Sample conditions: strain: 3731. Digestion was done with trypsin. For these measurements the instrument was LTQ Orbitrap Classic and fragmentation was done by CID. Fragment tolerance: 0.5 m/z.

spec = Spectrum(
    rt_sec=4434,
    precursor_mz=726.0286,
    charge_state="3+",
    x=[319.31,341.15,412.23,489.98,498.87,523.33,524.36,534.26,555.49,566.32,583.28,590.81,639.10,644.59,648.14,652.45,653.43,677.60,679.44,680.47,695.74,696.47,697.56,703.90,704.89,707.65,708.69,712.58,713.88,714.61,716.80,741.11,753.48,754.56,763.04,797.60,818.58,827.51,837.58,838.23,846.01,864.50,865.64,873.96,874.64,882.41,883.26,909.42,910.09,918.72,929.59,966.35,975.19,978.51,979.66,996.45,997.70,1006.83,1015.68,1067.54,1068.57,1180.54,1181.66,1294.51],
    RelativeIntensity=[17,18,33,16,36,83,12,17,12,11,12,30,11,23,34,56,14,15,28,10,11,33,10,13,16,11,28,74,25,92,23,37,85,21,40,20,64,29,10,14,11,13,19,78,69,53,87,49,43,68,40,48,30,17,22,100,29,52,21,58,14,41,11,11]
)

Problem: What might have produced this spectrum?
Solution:
1. AGVIAGNIWNALNETEGM[+15.9949]TAK | 0.99

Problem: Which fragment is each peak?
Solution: y3 at 319.31, y5 at 523.33, y6 at 652.45, y7 at 753.48, y8 at 882.41, y9 at 996.45, y10^2 at 555.49, y11 at 1180.54, y12 at 1294.51, y13^2 at 741.11, y14^2 at 797.60, y16^2 at 883.26, y17^2 at 918.72, y18^2 at 975.19, b4 at 341.15, b5 at 412.23, b7 at 583.28, b8 at 696.47, b10^2 at 498.87, b11 at 1067.54, b11^2 at 534.26, b14^2 at 712.58, b15^2 at 763.04, b16^2 at 827.51, b18^2 at 929.59, b7-NH3 at 566.32, b8-NH3 at 679.44, b16-H2O^2 at 818.58, y11^2 or b12^2 at 590.81, b13^2 or y12^2 at 648.14, b9-H2O or y8-H2O at 864.50, y9-H2O or b10-H2O at 978.51, b20^2 or y19-H2O^2 at 1015.68, y5 isotope at 524.36, y6 isotope at 653.43, b8-NH3 isotope at 680.47, b8 isotope at 697.56, y7 isotope at 754.56, b11 isotope at 1068.57, y11 isotope at 1181.66

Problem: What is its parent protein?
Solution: Protein of uncharacterized function (DUF2582) (BatF92_24070, A0A0P0FEN1), residues 6 to 26.

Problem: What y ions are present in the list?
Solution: y3, y5, y6, y7, y8, y9, y10, y11, y12, y13, y14, y16, y17 and y18.

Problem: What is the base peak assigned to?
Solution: m/z 996.45 is assigned as y9, that is, the last 9 residues (NETEGMTAK), charge 1+.